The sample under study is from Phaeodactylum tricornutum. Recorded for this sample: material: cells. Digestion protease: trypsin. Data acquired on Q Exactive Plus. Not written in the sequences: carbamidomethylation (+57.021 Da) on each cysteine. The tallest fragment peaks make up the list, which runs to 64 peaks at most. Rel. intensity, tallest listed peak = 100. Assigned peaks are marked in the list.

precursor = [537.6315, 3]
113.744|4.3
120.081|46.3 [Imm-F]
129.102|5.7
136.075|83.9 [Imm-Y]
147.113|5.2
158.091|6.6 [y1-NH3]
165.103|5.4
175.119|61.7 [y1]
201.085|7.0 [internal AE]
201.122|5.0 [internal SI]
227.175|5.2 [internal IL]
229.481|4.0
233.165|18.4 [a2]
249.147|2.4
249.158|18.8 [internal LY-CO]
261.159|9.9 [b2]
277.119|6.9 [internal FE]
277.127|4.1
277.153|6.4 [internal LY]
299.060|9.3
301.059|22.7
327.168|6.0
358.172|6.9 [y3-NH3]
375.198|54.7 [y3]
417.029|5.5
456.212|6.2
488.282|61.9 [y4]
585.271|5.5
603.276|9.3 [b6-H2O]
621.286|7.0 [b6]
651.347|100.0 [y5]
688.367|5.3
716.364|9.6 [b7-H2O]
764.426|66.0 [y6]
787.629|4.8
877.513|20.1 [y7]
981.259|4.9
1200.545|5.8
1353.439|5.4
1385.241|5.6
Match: IFESGSILLYLAER, high, 99%
Mods: none
Monoisotopic mass: 1609.8716 Da
Precursor error: +0.7 ppm
Matched intensity: 84%
Bond coverage: 8 of 13
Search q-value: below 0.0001
Measured neutral mass: 1609.873 Da
Order not shown by the fragments: I1-F2, E3-S6, A12-E13